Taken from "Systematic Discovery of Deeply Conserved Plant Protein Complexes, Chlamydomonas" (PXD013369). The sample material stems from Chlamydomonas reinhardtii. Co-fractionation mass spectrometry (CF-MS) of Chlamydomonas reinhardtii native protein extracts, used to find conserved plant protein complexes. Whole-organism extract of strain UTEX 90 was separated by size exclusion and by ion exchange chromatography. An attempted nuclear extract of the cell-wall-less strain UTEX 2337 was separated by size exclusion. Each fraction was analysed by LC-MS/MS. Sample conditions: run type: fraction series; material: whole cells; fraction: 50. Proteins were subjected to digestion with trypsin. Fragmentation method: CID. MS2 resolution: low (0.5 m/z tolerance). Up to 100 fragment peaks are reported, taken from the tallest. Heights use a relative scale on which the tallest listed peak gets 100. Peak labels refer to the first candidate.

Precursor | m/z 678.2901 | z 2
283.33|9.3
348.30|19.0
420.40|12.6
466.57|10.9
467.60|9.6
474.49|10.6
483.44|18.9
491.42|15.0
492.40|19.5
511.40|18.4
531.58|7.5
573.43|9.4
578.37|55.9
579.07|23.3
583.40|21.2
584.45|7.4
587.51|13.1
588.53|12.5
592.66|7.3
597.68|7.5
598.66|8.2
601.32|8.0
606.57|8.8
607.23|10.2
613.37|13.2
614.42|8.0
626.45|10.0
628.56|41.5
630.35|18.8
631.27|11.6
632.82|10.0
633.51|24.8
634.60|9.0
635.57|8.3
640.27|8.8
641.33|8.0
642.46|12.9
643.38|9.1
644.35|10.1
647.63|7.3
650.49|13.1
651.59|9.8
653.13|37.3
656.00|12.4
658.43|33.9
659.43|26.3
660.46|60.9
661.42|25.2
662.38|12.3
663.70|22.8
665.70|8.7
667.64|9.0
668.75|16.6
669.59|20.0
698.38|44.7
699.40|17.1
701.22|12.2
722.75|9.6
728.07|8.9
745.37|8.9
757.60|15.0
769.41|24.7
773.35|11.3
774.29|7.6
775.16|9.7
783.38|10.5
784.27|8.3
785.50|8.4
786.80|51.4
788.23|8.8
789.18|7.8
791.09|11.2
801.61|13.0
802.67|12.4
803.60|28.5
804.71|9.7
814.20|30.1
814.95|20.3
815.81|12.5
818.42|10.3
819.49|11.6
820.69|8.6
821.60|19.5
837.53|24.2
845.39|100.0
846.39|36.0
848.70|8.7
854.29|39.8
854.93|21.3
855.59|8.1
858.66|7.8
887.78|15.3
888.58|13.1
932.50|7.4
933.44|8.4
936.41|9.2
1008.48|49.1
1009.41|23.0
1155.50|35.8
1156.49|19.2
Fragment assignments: 348.30 = b3, 420.40 = y3, 511.40 = b4, 578.37 = y8(2+), 583.40 = y4, 584.45 = y4 iso1, 658.43 = b5, 669.59 = precursor-18(2+), 698.38 = y5, 699.40 = y5 iso1, 773.35 = b6, 845.39 = y6, 846.39 = y6 iso1, 936.41 = b7, 1008.48 = y7, 1009.41 = y7 iso1, 1155.50 = y8, 1156.49 = y8 iso1
Rank 1: AEFYFDYNMR
Probability correct: 0.99
Modifications: none; Cleavages seen: 6 of 9; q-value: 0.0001; Observed mass: 1354.566 Da